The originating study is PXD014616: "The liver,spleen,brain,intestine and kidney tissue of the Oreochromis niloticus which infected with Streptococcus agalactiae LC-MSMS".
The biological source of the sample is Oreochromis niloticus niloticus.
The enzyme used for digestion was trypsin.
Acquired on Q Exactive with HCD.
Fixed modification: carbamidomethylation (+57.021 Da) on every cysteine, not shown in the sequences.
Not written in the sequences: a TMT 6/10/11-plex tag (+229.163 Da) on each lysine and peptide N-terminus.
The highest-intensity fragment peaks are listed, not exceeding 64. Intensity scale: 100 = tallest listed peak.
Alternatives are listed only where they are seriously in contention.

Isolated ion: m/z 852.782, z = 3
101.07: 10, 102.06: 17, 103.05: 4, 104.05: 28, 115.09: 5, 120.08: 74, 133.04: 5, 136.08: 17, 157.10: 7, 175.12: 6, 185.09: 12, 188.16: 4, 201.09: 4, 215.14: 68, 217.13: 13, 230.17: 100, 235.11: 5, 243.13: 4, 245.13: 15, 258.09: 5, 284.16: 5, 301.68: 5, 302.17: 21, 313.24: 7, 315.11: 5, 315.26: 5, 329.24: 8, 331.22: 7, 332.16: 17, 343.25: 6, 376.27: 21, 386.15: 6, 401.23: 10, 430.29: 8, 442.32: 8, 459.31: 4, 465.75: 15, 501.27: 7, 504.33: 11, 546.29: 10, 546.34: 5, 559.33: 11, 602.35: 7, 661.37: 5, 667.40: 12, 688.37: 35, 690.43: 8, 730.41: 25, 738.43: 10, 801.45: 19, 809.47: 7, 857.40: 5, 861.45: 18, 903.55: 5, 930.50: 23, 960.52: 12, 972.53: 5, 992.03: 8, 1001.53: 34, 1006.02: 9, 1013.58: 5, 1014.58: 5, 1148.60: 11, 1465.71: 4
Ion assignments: 215.14 (y2 +PV), 302.17 (y3 +S), 546.29 (y5 +PF), 903.55 (y6 +K), 331.22 (b1 +T), 430.29 (b2 +V), 559.33 (b3 +E), 688.37 (b4 +E), 801.45 (b5 +I), 930.50 (b6 +E), 1001.53 (b7 +A), 1148.60 (b8 +F), 1465.71 (b11 +MAD), 1006.02 (b14++ +STK), 284.16 (y3-H2O), 157.10 (int(SP-CO)), 185.09 (int(SP)), 201.09 (int(EA)), 217.13 (int(PF-CO)), 235.11 (int(FS)), 243.13 (int(EI)), 245.13 (int(PF)), 332.16 (int(PFS)), 459.31 (int(TK)), 546.34 (int(STK)), 661.37 (int(DSTK)), 102.06 (Imm-E), 104.05 (Imm-M), 120.08 (Imm-F), 230.17 (cleaved tag)
ID: TVEEIEAFMADSTKPFSPV
Confidence: 99%
Also possible: none in contention
Calculated mass: 2555.3235 Da
Matched intensity: 66%
Bonds covered: 13 of 18
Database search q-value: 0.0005
Protein match: Xaa-Pro dipeptidase (PEPD, A0A669D3H1)
Cleavage: one end was not made by the enzyme
Order not fixed by the main ion series: M9-D11, S12-T13, P15-F16, P18-V19